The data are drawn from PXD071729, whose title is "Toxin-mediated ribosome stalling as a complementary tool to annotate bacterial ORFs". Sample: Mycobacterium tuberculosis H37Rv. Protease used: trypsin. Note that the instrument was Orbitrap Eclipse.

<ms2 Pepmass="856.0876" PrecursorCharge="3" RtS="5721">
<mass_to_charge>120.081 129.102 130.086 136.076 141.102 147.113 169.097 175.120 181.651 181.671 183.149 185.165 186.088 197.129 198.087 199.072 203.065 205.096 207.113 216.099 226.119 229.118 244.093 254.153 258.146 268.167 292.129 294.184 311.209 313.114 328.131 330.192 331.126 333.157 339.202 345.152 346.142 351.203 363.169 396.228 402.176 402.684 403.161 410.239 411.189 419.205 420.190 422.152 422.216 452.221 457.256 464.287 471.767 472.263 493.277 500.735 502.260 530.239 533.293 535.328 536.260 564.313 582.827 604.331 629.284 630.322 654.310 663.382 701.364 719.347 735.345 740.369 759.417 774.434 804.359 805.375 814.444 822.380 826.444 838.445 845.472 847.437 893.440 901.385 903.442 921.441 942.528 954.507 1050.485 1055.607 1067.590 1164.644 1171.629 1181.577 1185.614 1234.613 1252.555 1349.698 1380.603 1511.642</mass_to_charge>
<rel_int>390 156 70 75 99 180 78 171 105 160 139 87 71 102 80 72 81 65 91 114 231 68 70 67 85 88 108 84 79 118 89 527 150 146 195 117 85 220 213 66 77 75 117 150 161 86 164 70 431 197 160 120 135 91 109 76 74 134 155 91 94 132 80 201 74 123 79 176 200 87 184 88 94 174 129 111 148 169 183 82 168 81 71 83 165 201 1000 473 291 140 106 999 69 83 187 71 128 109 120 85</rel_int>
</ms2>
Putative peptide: HGVQPSESVESDQMIPAGLATAVDK (secure, 99%)
Mods: none | Elemental formula: C108H176N30O40S | Calculated monoisotopic mass: 2565.2381 Da | Backbone bonds with an ion: 14 of 24 | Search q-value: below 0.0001 | Protein match: Multifunctional 2-oxoglutarate metabolism enzyme (kgd, P9WIS5) | Residues: 817-841 | Taxon: Mycobacterium tuberculosis | Neutral mass: 2565.241 Da | Order not shown by the fragments: H1-Q4, P5-E7, S11-D12, G18-L19, T21-D24
Matched peaks: 129.10 is y1-H2O, 130.09 is y1-NH3, 147.11 is y1, 226.12 is int(PAG), 258.15 is y5-H2O^2+, 313.11 is int(SDQ-H2O), 331.13 is int(SDQ), 339.20 is int(IPAG), 402.68 is b8-H2O^2+, 410.24 is int(PAGLA), 422.22 is b4, 452.22 is b9-H2O^2+, 471.77 is y10^2+, 533.29 is y5, 604.33 is y6, 735.35 is b7, 774.43 is y8, 804.36 is b8-H2O, 822.38 is b8, 845.47 is y9, 903.44 is b9-H2O, 921.44 is b9, 942.53 is y10, 1050.49 is b10, 1055.61 is y11, 1252.56 is b12, 1380.60 is b13, 1511.64 is b14
Another precursor seems to contribute: QSFGQPIGAYQAIGFK (2+, m/z 856.44): 216.10 is b2, 351.20 is y3, 363.17 is b3, 420.19 is b4, 464.29 is y4, 535.33 is y5, 663.38 is y6, 826.44 is y7, 954.51 is y9, 1067.59 is y10, 1164.64 is y11